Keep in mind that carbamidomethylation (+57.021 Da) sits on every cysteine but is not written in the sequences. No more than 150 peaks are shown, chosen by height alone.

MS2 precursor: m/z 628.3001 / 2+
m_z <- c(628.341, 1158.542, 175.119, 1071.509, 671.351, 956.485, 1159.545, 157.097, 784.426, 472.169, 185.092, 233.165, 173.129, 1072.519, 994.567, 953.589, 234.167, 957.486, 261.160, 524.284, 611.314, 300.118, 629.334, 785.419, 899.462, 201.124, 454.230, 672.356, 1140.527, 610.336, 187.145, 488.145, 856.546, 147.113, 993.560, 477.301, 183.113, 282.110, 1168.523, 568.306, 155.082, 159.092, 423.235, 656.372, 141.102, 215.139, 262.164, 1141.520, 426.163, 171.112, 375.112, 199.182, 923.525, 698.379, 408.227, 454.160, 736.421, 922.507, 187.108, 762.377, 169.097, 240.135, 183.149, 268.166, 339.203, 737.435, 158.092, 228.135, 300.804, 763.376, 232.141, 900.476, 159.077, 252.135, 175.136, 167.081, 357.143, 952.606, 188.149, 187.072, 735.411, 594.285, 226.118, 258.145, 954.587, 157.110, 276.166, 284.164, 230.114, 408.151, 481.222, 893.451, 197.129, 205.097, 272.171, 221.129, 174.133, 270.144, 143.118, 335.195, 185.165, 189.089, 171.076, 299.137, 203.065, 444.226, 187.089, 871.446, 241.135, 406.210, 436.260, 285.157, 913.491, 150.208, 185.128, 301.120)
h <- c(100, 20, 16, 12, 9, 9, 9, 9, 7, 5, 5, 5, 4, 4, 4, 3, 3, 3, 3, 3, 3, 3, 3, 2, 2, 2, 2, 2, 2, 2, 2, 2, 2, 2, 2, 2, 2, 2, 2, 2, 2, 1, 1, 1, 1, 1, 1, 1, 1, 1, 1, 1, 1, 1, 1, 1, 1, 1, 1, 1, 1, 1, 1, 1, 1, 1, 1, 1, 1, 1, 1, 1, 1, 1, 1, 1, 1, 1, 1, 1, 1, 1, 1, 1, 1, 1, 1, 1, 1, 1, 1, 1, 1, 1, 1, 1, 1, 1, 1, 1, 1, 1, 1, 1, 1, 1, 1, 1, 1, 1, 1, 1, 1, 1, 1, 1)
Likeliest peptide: PSDGDIFTFTR - 99%
Mods: none | Elemental formula: C56H82N14O19 | Precursor error: -1.9 ppm | Matched intensity: 39% | Backbone bonds with an ion: 10 of 10 | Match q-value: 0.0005 | Protein match: Aldehyde dehydrogenase 1A1 (Aldh1a1, P51647) | Location: 146-156 | Precursor neutral mass: 1254.586 Da | Cleavage: one end was not made by the enzyme
Explained peaks:
157.10 a2
157.11 y1-H2O
158.09 y1-NH3
167.08 b2-H2O
175.12 y1
185.09 b2
203.07 int. SD
233.17 int. IF-CO
261.16 int. IF
262.16 int. IF+i
276.17 y2
282.11 b3-H2O
300.12 b3
301.12 b3+i
357.14 b4
375.11 int. SDGD
406.21 y3-NH3
423.24 y3
454.16 b5-H2O
472.17 b5
524.28 y4
671.35 y5
672.36 y5+i
899.46 y7
956.49 y8
957.49 y8+i
1071.51 y9
1072.52 y9+i
1140.53 y10-H2O
1158.54 y10
1159.55 y10+i

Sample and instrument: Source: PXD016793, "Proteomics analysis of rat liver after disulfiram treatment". Taxon: Rattus norvegicus. Sample conditions: strain: Sprague-Dawley; material: liver; treatment: disulfiram; dose: 100 mg/kg body weight; medium: standard diet; time: 12 weeks. Peptides were produced with trypsin as the protease. Tandem mass spectra were obtained on Q Exactive by means of HCD fragmentation.